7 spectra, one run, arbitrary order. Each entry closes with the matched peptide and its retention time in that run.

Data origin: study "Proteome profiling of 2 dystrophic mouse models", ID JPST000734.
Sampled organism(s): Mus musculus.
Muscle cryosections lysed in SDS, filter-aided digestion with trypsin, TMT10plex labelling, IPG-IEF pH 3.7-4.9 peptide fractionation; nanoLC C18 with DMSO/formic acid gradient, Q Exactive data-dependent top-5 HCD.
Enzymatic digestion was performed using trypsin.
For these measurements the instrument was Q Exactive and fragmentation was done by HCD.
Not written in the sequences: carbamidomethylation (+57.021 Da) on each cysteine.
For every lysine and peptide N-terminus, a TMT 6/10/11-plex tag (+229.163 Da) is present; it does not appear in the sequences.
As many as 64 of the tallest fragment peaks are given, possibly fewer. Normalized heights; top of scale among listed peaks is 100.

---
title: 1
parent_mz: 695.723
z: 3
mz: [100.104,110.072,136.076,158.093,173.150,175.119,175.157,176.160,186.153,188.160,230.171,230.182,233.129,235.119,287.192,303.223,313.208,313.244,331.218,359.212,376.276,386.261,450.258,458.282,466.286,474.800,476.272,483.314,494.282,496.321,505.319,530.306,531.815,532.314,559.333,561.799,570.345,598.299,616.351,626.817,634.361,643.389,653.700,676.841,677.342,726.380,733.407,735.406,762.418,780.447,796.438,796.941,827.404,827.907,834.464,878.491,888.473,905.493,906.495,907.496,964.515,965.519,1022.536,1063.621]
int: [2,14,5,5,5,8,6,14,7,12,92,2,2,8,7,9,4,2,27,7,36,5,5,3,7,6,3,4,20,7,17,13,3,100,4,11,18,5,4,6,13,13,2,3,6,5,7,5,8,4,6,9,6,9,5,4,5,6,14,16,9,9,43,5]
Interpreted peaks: b5++ (532.314), cleaved tag (230.171), y6 (1022.536), y1 (376.276), b1 (331.218), b2 (494.282), int. PKD (570.345), y2 (505.319), y3 (634.361), y9++ isotope (796.941), a1 (303.223), y4 (762.418), a2 (466.286), int. YPKD (733.407), y9++ (796.438), b4++ (474.800), b5 (1063.621), imm(Y) (136.076), y3-H2O (616.351), b2-H2O (476.272)
Matches:
#1 TYPKDPYQEEK [0.99]
RT (min): 29.5

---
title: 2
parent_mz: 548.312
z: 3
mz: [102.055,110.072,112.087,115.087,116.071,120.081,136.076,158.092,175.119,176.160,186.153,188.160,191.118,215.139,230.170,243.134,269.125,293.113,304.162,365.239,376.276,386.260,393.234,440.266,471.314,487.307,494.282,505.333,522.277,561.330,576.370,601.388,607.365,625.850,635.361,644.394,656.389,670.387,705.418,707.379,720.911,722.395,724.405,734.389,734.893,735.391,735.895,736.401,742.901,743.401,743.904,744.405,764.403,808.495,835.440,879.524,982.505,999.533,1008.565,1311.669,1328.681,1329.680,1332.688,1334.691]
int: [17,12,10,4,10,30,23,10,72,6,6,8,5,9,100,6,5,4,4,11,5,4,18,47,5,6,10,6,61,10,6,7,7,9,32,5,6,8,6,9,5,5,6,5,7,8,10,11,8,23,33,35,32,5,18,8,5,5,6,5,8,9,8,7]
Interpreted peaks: cleaved tag (230.170), y1 (175.119), b2 (522.277), y5++ (440.266), b3 (635.361), b4 (764.403), imm(F) (120.081), imm(Y) (136.076), b5 (835.440), b1 (393.234), imm(E) (102.055), a1 (365.239), imm(R-NH3) (112.087), y1-NH3 (158.092), y7++ (561.330), a2 (494.282), y8++ (625.850), int. EL-CO (215.139), b7++ (670.387), y5 (879.524), a3 (607.365), int. EL (243.134), y6 (1008.565), int. FK (505.333), int. KE (487.307), int. AFK (576.370), int. EAFK (705.418), y3-NH3 (644.394), y4 (808.495), b6 (982.505), y2 (304.162)
Matches:
#1 YELEAFKER [0.99]
RT (min): 39.0

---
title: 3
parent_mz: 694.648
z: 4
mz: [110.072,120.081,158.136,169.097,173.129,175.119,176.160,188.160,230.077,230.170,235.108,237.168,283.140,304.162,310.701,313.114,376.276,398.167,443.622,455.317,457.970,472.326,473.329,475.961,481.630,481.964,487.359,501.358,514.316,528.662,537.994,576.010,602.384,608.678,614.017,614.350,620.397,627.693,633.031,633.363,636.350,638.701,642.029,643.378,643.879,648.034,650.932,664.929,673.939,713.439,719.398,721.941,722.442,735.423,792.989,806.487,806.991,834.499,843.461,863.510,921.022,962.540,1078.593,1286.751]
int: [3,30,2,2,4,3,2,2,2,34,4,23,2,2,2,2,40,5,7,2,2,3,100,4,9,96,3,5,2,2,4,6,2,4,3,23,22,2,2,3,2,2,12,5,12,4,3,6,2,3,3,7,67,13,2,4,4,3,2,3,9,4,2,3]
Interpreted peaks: y2 (473.329), b7+++ (481.964), b7++ (722.442), y1 (376.276), cleaved tag (230.170), imm(F) (120.081), b11+++ (614.350), y2++ (237.168), y3 (620.397), y4 (735.423), b11++ (921.022), b6+++ (443.622), b6++ (664.929), b10+++ (576.010), b3++ (501.358), int. DPAN (398.167), b9++ isotope (806.991), b9+++ (537.994), b9++ (806.487), b12-H2O++ (962.540), b12+++ (648.034), b10++ (863.510), b14+++ (719.398), y5 (834.499), b7-H2O++ (713.439), y3-H2O (602.384), b8+++ (514.316), b14++ (1078.593), y2-H2O (455.317), int. PAN (283.140), int. ND (230.077), y3++ (310.701), int. PA (169.097)
Matches:
#1 GKKPTEDPANDTVDFPK [0.99]
RT (min): 34.9

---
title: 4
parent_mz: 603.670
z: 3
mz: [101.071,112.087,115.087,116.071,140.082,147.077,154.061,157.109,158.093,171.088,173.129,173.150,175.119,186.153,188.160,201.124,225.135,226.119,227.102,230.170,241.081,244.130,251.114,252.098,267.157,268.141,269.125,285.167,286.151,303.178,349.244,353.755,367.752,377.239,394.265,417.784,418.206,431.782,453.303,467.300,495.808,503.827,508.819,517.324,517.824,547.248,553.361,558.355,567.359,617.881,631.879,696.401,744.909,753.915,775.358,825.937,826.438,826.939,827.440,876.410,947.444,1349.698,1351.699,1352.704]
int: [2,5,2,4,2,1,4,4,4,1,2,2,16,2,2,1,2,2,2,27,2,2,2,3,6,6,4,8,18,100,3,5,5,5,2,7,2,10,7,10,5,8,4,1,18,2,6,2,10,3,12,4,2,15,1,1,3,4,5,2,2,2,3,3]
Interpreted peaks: y2 (303.178), cleaved tag (230.170), y2-NH3 (286.151), b5++ (517.824), y1 (175.119), b9++ (753.915), b7++ (631.879), b4++ (467.300), b3++ (431.782), b6++ (567.359), y2-H2O (285.167), imm(R-NH3) (112.087), b2++ (367.752), b1 (377.239), b8++ (696.401), y1-NH3 (158.093), y1-H2O (157.109), b5-H2O++ (508.819), a1 (349.244), y7 (876.410), y4 (547.248), b9-H2O++ (744.909), b6-H2O++ (558.355), y3 (418.206), int. TV-CO (173.129), y8 (947.444), imm(Q) (101.071), y6 (775.358), int. TV (201.124)
Matches:
#1 FKQATVEEDQR [0.99]
RT (min): 24.9

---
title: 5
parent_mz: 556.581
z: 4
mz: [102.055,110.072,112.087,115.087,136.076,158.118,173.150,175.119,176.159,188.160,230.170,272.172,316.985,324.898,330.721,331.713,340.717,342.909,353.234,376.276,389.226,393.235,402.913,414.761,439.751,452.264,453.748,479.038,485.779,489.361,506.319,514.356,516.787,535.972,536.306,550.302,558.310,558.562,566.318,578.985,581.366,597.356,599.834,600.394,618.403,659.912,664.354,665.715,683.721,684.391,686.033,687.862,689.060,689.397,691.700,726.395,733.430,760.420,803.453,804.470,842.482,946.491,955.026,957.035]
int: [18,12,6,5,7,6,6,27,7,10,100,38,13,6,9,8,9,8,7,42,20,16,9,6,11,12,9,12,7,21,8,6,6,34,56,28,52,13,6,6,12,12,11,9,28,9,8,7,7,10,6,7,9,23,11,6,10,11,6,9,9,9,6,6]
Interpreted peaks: cleaved tag (230.170), b10+++ isotope (536.306), y1 (376.276), b10+++ (535.972), y3 (618.403), y2 (489.361), b4++ (389.226), imm(E) (102.055), b1 (393.235), y6++ (581.366), b4-NH3 (760.420), y4 (733.430), y5 (804.470), b6-NH3 (946.491), y3-H2O (600.394), b5++ (453.748), b2 (506.319), b3++ (331.713), imm(Y) (136.076), imm(R-NH3) (112.087), b11+++ (578.985), int. GVK (514.356), b10++ (803.453)
Matches:
#1 YLRDEGVKADELK [0.99]
RT (min): 34.8

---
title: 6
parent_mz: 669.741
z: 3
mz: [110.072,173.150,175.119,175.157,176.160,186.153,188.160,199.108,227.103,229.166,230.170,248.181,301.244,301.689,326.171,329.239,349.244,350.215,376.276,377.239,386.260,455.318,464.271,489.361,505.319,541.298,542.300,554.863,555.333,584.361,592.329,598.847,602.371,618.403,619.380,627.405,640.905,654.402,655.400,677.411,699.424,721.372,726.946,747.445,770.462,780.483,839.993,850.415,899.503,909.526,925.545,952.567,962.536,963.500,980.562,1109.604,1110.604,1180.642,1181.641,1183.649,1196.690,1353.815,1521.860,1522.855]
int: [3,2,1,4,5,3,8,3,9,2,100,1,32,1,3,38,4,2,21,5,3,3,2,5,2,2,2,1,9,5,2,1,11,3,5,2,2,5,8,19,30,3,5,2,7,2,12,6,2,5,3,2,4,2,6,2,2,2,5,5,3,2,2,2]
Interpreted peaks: cleaved tag (230.170), b1 (329.239), a1 (301.244), y4 (699.424), y1 (376.276), y8++ (677.411), y11++ (839.993), y3 (602.371), b3 (555.333), int. PE (227.103), int. PKEA (655.400), y5 (770.462), b4 (654.402), y9++ (726.946), int. PEVPKE (909.526), b7++ (619.380), y3-H2O (584.361), int. PEV (326.171), int. PE-CO (199.108), int. PK (455.318), y6 (899.503), y2 (505.319), y4++ (350.215), y8 (1353.815), int. PEVPK (780.483), b6++ (554.863), y3++ (301.689)
Matches:
#1 VPEVPKEAPPEK [0.99]
Likely co-fragmented peptide: FSQEEIK (2+), giving b2 (464.271), y2 (489.361), b3 (592.329), y3 (618.403), b4 (721.372), y4 (747.445), b5 (850.415), y6 (962.536), b6 (963.500)
RT (min): 36.1

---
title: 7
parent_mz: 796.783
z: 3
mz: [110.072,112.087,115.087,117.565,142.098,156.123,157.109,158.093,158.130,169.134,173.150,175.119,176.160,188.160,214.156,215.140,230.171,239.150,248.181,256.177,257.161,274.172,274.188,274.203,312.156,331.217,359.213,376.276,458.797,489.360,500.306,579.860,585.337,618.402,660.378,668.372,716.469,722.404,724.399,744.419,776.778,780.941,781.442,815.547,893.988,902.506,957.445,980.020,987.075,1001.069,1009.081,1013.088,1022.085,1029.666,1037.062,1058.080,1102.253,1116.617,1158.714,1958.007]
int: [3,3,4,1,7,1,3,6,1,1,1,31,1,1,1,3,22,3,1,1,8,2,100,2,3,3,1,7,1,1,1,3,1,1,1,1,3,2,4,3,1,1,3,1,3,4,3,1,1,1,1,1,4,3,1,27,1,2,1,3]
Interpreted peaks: y2 (274.188), y1 (175.119), b14++ (1058.080), cleaved tag (230.171), y2-NH3 (257.161), y1-NH3 (158.093), b8++ (724.399), b11++ (902.506), b6++ (579.860), imm(R-NH3) (112.087), b2 (716.469), int. PVD (312.156), b11-NH3++ (893.988), b5 (1029.666), int. TL (215.140), a1 (331.217), y1-H2O (157.109), b6 (1158.714), b1 (359.213), y5 (585.337), y2-H2O (256.177), b9++ (780.941), b3 (815.547), b4++ (458.797)
Matches:
#1 EKVTLECELSRPVDVR [0.99]
RT (min): 38.3